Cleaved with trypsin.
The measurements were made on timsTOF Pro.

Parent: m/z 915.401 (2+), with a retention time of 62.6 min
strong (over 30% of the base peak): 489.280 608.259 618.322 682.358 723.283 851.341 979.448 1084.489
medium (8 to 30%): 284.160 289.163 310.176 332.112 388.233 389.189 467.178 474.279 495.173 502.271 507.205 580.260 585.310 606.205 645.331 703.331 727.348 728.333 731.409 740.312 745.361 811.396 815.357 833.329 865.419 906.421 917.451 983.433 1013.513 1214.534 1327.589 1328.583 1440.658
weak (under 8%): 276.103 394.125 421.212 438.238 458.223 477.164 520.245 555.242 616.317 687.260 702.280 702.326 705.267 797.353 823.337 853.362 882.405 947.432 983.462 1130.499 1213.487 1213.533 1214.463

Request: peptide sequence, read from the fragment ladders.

For the precursor at m/z 915.401 in charge state 2+, the neutral mass is 1828.787 Da.

y ions in order from the C-terminus, measured from water plus a proton (19.018):
y2 289.163: +270.145 = possibly N + R
y3 388.233: +99.070 = V
y4 489.280: +101.047 = T
y5 618.322: +129.042 = E
y6 731.409: +113.087 = L/I
y7 882.405: +150.996 = C(+47.98)
y8 979.448: +97.043 = P
Beyond the last y ion, up to the whole peptide (MH+): 850.35 = a stretch that the mass alone does not identify

b-ion series, N-terminus onward, starting at 1.007 (a proton):
b(n) 332.112: +331.105 = a stretch that the mass alone does not identify
b(n) 495.173: +163.061 = Y
b(n) 608.259: +113.086 = L/I
b(n) 723.283: +115.024 = D
b(n) 851.341: +128.058 = Q

From these steps alone: [331.105 Da]YLDQPC(triox)LETV[270.145 Da]. Read L as L or I.

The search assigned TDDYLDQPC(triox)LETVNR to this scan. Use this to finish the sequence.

331.105 Da is TDD, whose residues add up to 331.102.
270.145 Da is NR, whose residues add up to 270.144.
Its calculated mass is 1828.779 Da, and the precursor gives 1828.787.

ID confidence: highly likely
Peak annotations: 289.163 is y2, 332.112 is b3, 388.233 is y3, 394.125 is int. DDY, 467.178 is a4, 477.164 is b4-H2O, 489.280 is y4, 495.173 is b4, 520.245 is int. YLDQ, 580.260 is a5, 608.259 is b5, 618.322 is y5, 705.267 is b6-H2O, 723.283 is b6, 731.409 is y6, 833.329 is b7-H2O, 851.341 is b7, 882.405 is y7, 979.448 is y8